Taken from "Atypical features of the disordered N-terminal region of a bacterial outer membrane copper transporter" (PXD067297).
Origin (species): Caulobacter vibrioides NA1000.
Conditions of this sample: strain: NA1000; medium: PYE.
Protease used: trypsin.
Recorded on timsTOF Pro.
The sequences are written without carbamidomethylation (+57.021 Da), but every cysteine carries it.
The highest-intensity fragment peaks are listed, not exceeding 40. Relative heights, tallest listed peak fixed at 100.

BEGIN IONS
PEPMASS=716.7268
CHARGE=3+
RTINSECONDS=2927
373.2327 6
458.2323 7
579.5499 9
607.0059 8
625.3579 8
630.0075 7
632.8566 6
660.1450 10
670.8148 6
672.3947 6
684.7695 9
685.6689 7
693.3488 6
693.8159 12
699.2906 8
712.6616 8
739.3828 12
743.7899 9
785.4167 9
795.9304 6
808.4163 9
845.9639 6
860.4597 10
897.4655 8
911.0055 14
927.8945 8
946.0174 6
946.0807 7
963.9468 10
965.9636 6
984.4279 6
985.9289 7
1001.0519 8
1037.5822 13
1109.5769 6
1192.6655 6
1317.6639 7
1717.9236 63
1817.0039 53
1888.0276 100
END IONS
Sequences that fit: no confident match